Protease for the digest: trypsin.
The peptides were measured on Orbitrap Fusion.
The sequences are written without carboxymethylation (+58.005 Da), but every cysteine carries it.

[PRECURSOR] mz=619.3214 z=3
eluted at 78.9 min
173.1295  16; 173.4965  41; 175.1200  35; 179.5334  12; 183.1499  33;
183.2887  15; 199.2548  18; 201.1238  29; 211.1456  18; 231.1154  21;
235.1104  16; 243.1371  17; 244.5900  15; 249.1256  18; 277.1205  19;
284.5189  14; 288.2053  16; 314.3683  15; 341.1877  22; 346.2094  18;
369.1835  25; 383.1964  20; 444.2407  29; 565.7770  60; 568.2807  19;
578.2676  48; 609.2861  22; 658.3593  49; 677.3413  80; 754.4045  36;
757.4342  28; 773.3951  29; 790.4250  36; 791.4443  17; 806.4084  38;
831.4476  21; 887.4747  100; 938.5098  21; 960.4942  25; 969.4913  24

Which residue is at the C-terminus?
Arginine [R].

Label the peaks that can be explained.
* 175.1200 = y1+
* 288.2053 = y2+
* 578.2676 = y4+
* 677.3413 = y5+
* 790.4250 = y6+
* 887.4747 = y7+
* 444.2407 = y7++
* 754.4045 = b6+
* 969.4913 = b8+
* 773.3951 = y6-NH3+

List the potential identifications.
AFIHWVSQPLVCEIR
Confidence in the match: very high

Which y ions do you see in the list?
y1, y2, y4, y5, y6 and y7.

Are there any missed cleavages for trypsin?
No missed sites.